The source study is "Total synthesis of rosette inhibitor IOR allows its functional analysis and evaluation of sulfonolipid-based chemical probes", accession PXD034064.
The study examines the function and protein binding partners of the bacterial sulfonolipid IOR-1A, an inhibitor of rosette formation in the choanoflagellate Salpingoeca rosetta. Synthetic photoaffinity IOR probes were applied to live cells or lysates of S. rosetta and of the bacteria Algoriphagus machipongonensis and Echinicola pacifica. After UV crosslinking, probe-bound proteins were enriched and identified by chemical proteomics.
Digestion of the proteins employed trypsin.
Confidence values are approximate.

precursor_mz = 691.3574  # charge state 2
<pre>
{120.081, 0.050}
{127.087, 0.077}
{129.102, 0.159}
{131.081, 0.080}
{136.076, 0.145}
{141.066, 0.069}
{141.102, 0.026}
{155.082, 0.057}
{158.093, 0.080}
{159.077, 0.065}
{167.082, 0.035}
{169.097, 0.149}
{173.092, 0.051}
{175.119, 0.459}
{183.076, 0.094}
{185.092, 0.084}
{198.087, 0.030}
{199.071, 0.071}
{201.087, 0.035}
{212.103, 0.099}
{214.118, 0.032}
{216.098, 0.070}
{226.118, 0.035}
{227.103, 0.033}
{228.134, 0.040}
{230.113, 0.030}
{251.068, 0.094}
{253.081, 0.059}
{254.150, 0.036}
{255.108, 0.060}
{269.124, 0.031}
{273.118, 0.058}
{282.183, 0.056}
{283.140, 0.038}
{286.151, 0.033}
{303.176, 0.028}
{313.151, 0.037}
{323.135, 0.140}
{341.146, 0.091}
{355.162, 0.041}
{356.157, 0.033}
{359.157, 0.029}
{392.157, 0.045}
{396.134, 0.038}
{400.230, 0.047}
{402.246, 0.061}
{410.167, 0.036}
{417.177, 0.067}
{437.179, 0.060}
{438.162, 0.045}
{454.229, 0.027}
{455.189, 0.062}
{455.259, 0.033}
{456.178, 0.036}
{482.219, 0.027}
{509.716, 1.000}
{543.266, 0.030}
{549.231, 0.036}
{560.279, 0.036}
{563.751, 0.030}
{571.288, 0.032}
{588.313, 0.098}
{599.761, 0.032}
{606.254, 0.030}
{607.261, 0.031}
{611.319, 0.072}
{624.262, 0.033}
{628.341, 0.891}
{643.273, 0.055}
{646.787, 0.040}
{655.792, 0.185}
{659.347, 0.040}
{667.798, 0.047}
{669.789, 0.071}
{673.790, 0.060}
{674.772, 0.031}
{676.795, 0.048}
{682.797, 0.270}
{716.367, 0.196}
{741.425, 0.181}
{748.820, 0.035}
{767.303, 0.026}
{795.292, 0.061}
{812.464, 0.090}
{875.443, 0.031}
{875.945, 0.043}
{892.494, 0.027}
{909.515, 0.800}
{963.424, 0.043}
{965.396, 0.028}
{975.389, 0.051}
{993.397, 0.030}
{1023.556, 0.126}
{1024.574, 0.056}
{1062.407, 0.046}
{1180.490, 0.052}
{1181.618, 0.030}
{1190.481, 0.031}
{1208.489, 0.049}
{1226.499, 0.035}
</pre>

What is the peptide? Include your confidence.
EAGTNPAIPEQVR
Chance of being right: 0.98

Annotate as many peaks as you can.
175.119 y1, 402.246 y3, 628.341 y5, 741.425 y6, 812.464 y7, 909.515 y8, 455.259 y8^2, 1023.556 y9, 1181.618 y11, 201.087 b2, 359.157 b4, 158.093 y1-NH3, 611.319 y5-NH3, 892.494 y8-NH3, 183.076 b2-H2O, 341.146 b4-H2O, 455.189 b5-H2O, 456.178 b5-NH3, 624.262 b7-NH3, 173.092 a2, 230.113 a3, 255.108 internal GTN-H2O, 273.118 internal GTN, 282.183 internal PAI, 283.140 internal NPA, 313.151 internal TNP, 355.162 internal PEQ, 454.229 internal PEQV

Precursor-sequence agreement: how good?
The computed m/z is 691.3571; the error is therefore +0.4 ppm.

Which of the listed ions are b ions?
b2 and b4.